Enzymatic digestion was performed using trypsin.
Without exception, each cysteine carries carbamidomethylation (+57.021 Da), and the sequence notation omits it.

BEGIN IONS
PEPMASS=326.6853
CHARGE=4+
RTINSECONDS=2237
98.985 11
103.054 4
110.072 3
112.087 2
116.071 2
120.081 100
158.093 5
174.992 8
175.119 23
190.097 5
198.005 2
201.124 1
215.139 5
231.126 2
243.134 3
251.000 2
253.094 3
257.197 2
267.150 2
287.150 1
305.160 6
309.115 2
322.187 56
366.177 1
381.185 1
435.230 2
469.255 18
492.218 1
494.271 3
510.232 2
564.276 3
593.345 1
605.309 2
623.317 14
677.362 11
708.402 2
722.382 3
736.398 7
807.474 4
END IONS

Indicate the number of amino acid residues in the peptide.
A total of 10 residues.

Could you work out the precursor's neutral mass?
1302.712 Da, the result of (m/z minus 1.00728) times 4.

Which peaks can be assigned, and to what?
120.081 imm. F | 322.187 y2 | 175.119 y1 | 469.255 y3 | 623.317 b5 | 736.398 b6 | 305.160 y2-NH3 | 215.139 a2 | 158.093 y1-NH3 | 494.271 int KHDL | 253.094 int HD | 243.134 b2 | 110.072 imm. H | 708.402 a6 | 510.232 int EKHD | 605.309 b5-H2O | 112.087 imm. R-NH3 | 366.177 int HDL | 381.185 int KHD

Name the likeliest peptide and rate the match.
LEKHDLVFFR
Estimated probability: 99%

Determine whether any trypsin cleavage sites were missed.
Missed cleavage count: 1; located after K3.

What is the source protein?
Clathrin heavy chain (SMACR_05963, A0A8S8ZQY1), residues 1507 to 1516.

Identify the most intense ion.
Peak m/z 120.081 -> imm. F: the immonium ion of phenylalanine.

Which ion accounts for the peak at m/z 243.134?
m/z: 243.134 | Ion: b2 | Description: the first 2 residues (LE), charge 1+